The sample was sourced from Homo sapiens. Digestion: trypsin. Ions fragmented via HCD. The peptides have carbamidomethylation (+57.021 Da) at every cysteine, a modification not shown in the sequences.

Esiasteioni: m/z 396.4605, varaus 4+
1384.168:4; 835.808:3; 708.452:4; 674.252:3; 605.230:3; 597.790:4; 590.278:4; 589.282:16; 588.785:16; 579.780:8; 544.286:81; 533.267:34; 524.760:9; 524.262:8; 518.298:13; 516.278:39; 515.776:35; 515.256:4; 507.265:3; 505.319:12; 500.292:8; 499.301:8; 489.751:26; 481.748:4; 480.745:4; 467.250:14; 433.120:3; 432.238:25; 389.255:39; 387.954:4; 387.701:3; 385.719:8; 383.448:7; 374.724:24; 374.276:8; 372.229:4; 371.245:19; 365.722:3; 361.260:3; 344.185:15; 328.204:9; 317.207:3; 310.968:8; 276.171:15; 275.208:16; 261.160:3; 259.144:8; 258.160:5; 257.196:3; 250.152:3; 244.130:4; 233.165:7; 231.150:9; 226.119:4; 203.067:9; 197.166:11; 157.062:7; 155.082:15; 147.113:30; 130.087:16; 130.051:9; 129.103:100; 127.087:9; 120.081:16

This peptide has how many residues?
The peptide is 13 residues long.

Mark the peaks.
y1 +K = 147.11 | y2 +K = 275.21 | y3 +V = 374.28 | y4 +M = 505.32 | y5++ +K = 317.21 | y6++ +D = 374.72 | y6+++ = 250.15 | y7++ +D = 432.24 | y8++ +D = 489.75 | y9++ +S = 533.27 | y10++ +E = 597.79 | b2 +KF = 276.17 | b3 +L = 389.26 | b4 +E = 518.30 | y1-H2O = 129.10 | y1-NH3 = 130.09 | y2-H2O = 257.20 | y6-H2O++ = 365.72 | y8-H2O++ = 480.75 | y9-H2O++ = 524.26 | y10-H2O++ = 588.79 | b2-H2O = 258.16 | b2-NH3 = 259.14 | b3-H2O = 371.25 | b3-NH3 = 372.23 | b4-H2O = 500.29 | a3 = 361.26 | int. SD = 203.07 | int. FL-CO = 233.17 | int. DK = 244.13 | int. FL = 261.16 | int. SDDD = 433.12 | immonium F = 120.08 | y9-H2O++ isotope = 524.76 | y10-H2O++ isotope = 589.28

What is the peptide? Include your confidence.
KFLESDDDKMVKK 99%